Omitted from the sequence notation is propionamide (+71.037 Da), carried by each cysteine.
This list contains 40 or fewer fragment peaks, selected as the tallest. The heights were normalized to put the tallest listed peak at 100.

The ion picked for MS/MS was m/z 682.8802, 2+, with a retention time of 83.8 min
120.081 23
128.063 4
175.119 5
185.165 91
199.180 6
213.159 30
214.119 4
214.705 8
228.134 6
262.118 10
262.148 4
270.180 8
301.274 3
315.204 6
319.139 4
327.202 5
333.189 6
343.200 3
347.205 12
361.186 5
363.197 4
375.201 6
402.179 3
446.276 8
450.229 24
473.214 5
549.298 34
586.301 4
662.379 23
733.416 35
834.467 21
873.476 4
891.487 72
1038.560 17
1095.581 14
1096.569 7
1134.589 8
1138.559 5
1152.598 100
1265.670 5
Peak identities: 175.12 (y1 +R) | 262.15 (y2 +S) | 363.20 (y3 +T) | 450.23 (y4 +S) | 549.30 (y5 +V) | 662.38 (y6 +I) | 733.42 (y7 +A) | 834.47 (y8 +T) | 891.49 (y9 +G) | 1038.56 (y10 +F) | 1095.58 (y11 +G) | 1152.60 (y12 +G) | 1265.67 (y13 +L) | 213.16 (b2 +VL) | 270.18 (b3 +G) | 327.20 (b4 +G) | 873.48 (y9-H2O) | 1134.59 (y12-H2O) | 185.17 (a2) | 228.13 (internal LGG) | 262.12 (internal GGF) | 319.14 (internal GGFG) | 343.20 (internal GTAI) | 375.20 (internal LGGF) | 120.08 (immonium F)
Proposed peptide: VLGGFGTAIVSTSR
P(correct): 99%
Also possible: none close
Modifications: none
Formula: C60H101N17O19
Calculated monoisotopic mass: 1363.7460 Da
Precursor mass error: -0.1 ppm
Cleavages seen: 13 of 13
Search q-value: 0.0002
Protein match: Small ribosomal subunit protein uS8c (rps8, R9ZU21)
Location: 97-110
Precursor neutral mass: 1363.746 Da
Order not fixed by the main ion series: none

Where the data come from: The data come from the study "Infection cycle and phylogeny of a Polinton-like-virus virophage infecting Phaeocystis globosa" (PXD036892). Sample conditions: method: Q Exactive HF. Digestion enzyme: trypsin. The peptide ions were fragmented by HCD.